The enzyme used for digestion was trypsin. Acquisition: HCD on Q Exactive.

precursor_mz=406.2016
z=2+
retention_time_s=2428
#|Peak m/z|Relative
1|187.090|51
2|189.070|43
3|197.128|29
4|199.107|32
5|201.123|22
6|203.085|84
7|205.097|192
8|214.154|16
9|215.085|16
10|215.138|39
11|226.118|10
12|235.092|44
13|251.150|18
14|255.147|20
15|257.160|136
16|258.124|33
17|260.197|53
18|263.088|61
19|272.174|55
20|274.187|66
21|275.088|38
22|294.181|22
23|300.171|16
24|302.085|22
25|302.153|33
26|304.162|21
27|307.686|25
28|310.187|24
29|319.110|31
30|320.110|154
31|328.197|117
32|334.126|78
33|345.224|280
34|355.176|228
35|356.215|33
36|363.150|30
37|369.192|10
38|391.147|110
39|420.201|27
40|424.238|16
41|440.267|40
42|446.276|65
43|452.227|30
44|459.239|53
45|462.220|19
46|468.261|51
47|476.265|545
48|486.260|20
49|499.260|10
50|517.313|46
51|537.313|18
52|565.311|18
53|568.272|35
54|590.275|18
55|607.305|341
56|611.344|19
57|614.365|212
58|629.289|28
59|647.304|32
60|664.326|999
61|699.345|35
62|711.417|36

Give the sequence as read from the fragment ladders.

Precursor m/z 406.2016 at 2+ works out to 810.389 Da neutral mass.

y ladder as read from the C-terminus, with water plus a proton (19.018) as the base:
y2 274.187: +255.169 = a gap consistent with R + V
y3 345.224: +71.037 = A
y4 476.265: +131.041 = M
y5 607.305: +131.040 = M
y6 664.326: +57.021 = G
Spacing between the final y ion and MH+: 147.07 = F

These steps get as far as FGMMA<255.169>, leaving the gaps open.

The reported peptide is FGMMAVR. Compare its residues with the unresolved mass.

VR accounts for the 255.169 gap (calc. 255.170).
Calculated mass 810.388 Da; observed 810.389 Da.

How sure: 0.99
Peak assignments: y6 = 664.326 | y4 = 476.265 | y5 = 607.305 | y3 = 345.224 | b2 = 205.097 | GMM internal = 320.110 | y2-NH3 = 257.160 | y3-NH3 = 328.197 | GMMA internal = 391.147 | MA internal = 203.085 | MMA internal = 334.126 | y2 = 274.187 | MM internal = 263.088 | y4-NH3 = 459.239 | MM-CO internal = 235.092 | GM internal = 189.070 | MAV internal = 302.153 | y6-NH3 = 647.304 | y5-NH3 = 590.275
Probable co-eluting peptide: TPPAWLK, 2+, precursor 406.74. Ions: b2 = 199.107 | y2 = 260.197 | y3 = 446.276 | y4 = 517.313 | y5 = 614.365 | y6 = 711.417